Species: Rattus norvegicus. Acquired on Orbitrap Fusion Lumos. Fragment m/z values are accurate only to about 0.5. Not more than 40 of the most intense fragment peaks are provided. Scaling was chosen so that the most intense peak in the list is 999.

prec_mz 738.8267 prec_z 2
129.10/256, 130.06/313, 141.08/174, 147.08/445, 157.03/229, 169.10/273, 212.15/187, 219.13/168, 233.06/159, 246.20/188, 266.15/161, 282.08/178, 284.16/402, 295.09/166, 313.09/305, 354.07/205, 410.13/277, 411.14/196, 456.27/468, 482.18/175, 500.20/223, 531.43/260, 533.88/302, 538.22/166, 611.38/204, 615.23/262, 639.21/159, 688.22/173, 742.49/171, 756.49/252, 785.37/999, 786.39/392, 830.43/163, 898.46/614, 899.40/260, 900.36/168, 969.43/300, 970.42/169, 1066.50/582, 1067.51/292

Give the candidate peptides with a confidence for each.
  ES[Phospho]NPALGIDCLHK (0.99)

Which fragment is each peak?
mz,ion
129.10,y1-H2O
130.06,y1-NH3
147.08,y1
266.15,y2-H2O
284.16,y2
313.09,b3-H3PO4
410.13,b4-H3PO4
482.18,y4-H2O
500.20,y4
533.88,y10++
615.23,y5
785.37,y7
786.39,y7 isotope
898.46,y8
899.40,y8 isotope
969.43,y9
970.42,y9 isotope
1066.50,y10
1067.51,y10 isotope

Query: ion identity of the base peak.
m/z 785.37 is labelled y7, which refers to the last 7 residues (GIDCLHK), charge 1+.